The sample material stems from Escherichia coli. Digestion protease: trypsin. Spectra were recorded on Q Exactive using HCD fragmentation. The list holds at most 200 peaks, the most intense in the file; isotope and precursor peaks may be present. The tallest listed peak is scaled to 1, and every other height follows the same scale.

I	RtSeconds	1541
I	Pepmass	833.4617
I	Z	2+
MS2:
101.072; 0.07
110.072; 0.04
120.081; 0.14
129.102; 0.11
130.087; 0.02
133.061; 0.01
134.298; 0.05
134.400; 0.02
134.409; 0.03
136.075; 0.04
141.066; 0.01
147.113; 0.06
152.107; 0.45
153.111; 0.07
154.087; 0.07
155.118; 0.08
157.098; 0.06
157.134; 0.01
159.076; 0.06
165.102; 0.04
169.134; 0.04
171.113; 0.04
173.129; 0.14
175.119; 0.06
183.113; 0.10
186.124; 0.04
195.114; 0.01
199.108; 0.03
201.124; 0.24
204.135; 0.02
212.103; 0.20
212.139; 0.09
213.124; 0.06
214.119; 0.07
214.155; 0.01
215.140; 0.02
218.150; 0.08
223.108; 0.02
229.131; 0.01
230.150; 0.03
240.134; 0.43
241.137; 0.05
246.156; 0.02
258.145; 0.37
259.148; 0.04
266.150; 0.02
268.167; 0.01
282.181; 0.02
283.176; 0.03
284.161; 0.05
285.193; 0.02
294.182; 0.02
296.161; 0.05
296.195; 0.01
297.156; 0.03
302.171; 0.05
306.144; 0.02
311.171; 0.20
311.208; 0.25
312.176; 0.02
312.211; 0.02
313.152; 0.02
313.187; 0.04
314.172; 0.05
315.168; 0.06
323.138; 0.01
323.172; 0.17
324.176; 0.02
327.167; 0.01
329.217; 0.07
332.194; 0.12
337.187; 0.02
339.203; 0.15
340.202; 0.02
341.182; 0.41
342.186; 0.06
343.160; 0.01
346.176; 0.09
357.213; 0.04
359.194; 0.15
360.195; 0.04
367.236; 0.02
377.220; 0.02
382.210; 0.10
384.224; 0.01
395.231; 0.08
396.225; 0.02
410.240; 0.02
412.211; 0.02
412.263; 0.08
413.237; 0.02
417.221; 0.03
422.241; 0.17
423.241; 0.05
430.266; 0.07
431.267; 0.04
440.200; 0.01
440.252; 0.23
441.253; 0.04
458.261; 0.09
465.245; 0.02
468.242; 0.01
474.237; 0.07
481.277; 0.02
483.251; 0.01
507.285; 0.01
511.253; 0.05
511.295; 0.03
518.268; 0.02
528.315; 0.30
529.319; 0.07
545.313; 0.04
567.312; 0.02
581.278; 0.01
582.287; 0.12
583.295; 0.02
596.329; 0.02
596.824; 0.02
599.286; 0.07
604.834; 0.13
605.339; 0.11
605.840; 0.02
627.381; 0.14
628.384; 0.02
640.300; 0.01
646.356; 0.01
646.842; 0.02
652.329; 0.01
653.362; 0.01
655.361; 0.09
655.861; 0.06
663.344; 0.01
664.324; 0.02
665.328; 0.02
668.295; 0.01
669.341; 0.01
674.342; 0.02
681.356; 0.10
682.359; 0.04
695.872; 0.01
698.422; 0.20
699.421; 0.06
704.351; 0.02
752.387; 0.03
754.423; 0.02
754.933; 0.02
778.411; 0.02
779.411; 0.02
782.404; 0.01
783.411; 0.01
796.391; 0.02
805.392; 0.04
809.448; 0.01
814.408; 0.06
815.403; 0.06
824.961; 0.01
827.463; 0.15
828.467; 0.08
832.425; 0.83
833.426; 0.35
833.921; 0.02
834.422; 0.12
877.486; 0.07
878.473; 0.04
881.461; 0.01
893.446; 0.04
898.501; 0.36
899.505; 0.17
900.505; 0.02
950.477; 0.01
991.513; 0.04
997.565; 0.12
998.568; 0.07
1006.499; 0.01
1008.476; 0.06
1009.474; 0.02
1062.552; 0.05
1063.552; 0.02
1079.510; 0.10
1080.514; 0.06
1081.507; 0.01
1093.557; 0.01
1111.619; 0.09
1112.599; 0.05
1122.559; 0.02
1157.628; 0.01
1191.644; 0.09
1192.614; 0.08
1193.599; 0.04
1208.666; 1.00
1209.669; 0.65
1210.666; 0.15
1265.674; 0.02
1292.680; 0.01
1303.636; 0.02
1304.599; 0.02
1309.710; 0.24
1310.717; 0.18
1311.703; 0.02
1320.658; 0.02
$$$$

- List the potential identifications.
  {"VGTVTPNVAEAVK(+68.03)NAK": "firm"}

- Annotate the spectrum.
  129.102 a2, 130.087 y1-NH3, 141.066 int(GT-H2O), 147.113 y1, 157.098 b2, 159.076 int(GT), 171.113 int(VA), 186.124 int(NV-CO), 199.108 int(TP), 201.124 y2-NH3, 212.103 int(PN), 214.119 int(NV), 218.150 y2, 230.150 a3, 240.134 b3-H2O, 241.137 b3-H2O isotope, 258.145 b3, 259.148 b3 isotope, 283.176 int(K(+68.03)N-CO), 284.161 int(TVT-H2O), 296.195 int(VK(+68.03)), 302.171 int(TVT), 311.171 int(K(+68.03)N), 312.176 int(K(+68.03)N) isotope, 313.152 int(TPN), 315.168 y3-NH3, 329.217 a4, 332.194 y3, 339.203 b4-H2O, 357.213 b4, 359.194 int(GTVT), 360.195 int(GTVT) isotope, 367.236 int(AVK(+68.03)), 382.210 int(K(+68.03)NA), 410.240 int(VK(+68.03)N), 430.266 a5, 431.267 a5 isotope, 440.252 b5-H2O, 441.253 b5-H2O isotope, 458.261 b5, 481.277 int(AVK(+68.03)N), 511.253 int(PNVAE), 528.315 y4, 529.319 y4 isotope, 582.287 int(PNVAEA), 583.295 int(PNVAEA) isotope, 596.329 y11-NH3++, 604.834 y11++, 605.339 y11++ isotope, 605.840 y11++ 2nd isotope, 627.381 y5, 628.384 y5 isotope, 646.356 y12-H2O++, 646.842 y12-NH3++, 652.329 b7-NH3, 655.361 y12++, 655.861 y12++ isotope, 698.422 y6, 699.421 y6 isotope, 809.448 y7-H2O, 827.463 y7, 828.467 y7 isotope, 898.501 y8, 899.505 y8 isotope, 900.505 y8 2nd isotope, 997.565 y9, 998.568 y9 isotope, 1111.619 y10, 1191.644 y11-NH3, 1208.666 y11, 1209.669 y11 isotope, 1210.666 y11 2nd isotope, 1292.680 y12-NH3, 1309.710 y12, 1310.717 y12 isotope

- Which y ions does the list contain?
  y1, y2, y3, y4, y5, y6, y7, y8, y9, y10, y11 and y12.